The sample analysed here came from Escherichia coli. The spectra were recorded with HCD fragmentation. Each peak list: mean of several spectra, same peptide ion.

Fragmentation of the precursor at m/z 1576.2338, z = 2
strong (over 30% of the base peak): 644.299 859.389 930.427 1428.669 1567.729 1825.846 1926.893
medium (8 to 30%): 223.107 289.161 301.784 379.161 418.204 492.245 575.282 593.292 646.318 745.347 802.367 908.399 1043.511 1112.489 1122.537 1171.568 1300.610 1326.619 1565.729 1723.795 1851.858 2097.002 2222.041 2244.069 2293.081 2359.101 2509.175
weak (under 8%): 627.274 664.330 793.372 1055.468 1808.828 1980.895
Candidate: SYQLTAEDFGLTPYHQEQLAGGTPEENR
Probability correct: 99%
Modified residues: none
Backbone bonds with an ion: 22 of 27
Protein: Bifunctional protein TrpGD (trpGD, P00904)
Position in protein: 442-469
Organism: Escherichia coli
Order not fixed by the main ion series: S1-Q3, P13-Y14, P24-E25, N27-R28
Fragment ions:
- y2 +NR, 289.161
- y3 +E, 418.204
- y5 +PE, 644.299
- y6 +T, 745.347
- y7 +G, 802.367
- y8 +G, 859.389
- y9 +A, 930.427
- y10 +L, 1043.511
- y11 +Q, 1171.568
- y12 +E, 1300.610
- y13 +Q, 1428.669
- y14 +H, 1565.729
- y16 +PY, 1825.846
- y17 +T, 1926.893
- y19 +GL, 2097.002
- y20 +F, 2244.069
- y20 2+, 1122.537
- y21 +D, 2359.101
- b3 +SYQ, 379.161
- b4 +L, 492.245
- b5 +T, 593.292
- b6 +A, 664.330
- b7 +E, 793.372
- b8 +D, 908.399
- b9 +F, 1055.468
- b10 +G, 1112.489
- b12 +LT, 1326.619
- b15 +PYH, 1723.795
- b16 +Q, 1851.858
- b17 +E, 1980.895
- b19 +QL, 2222.041
- b20 +A, 2293.081
- y5-NH3, 627.274
- y16-NH3, 1808.828
- b5-H2O, 575.282
- b6-H2O, 646.318
- a2, 223.107
- parent-NH3 2+, 1567.729